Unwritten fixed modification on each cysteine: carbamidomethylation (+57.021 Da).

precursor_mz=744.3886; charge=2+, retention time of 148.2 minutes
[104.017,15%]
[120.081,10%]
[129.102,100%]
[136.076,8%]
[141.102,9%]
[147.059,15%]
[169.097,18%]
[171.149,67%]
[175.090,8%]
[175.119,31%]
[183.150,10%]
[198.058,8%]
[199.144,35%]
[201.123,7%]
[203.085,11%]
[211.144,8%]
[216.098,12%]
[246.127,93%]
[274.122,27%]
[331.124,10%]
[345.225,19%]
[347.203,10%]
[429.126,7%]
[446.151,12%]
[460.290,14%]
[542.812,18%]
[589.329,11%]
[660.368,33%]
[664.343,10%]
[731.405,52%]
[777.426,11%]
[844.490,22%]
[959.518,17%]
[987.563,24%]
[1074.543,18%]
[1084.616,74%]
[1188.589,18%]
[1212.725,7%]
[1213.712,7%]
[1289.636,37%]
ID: VVTNDDLAAELATR
Posterior probability: 99%
Modified residues: none | Error: -0.1 ppm | Bond coverage: 11 of 13 | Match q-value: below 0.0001 | Organism: Bordetella bronchiseptica | Neutral mass: 1486.763 Da | Stretches of unproven order: A12-T13
Peak annotations: [(171.15, "a2"), (175.12, "y1"), (199.14, "b2"), (331.12, "int. TND"), (347.20, "y3"), (446.15, "int. TNDD"), (460.29, "y4"), (589.33, "y5"), (660.37, "y6"), (731.41, "y7"), (844.49, "y8"), (959.52, "y9"), (1074.54, "y10"), (1188.59, "y11"), (1289.64, "y12")]

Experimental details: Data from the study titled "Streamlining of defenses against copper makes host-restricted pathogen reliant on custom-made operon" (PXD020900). Biological source: Bordetella bronchiseptica. Experimental condition: material: cells; medium: Stainer-Scholte medium. Digested with trypsin. Instrument = Q Exactive.